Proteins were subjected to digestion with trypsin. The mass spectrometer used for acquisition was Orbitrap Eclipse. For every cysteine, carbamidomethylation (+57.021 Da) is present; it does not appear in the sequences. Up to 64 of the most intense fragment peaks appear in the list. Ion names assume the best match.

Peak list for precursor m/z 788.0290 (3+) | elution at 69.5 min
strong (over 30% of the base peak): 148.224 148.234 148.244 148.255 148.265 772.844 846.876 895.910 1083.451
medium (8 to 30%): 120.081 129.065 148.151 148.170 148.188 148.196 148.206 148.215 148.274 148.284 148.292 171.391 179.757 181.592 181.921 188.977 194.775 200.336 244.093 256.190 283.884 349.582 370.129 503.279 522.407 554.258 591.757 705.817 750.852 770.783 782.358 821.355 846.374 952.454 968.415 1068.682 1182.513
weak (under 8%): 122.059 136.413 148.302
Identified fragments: y7 at 821.355, y8 at 968.415, y9 at 1083.451, y10 at 1182.513, y10 2+ at 591.757, y13 2+ at 772.844, y14 2+ at 846.374, y15 2+ at 895.910, y16 2+ at 952.454, b2 at 129.065, b3 at 244.093, b6-H2O at 554.258, precursor-NH3 3+ at 782.358, Imm-F at 120.081, y14 2+ 13C at 846.876
Best match: AGDNTIVFTNFVDFDSSYGHR (confidence 0.99)
Modified residues: none | Calculated mass: 2361.0662 Da | Explained intensity: 37% | Backbone bonds with an ion: 10 of 20 | Observed mass: 2361.065 Da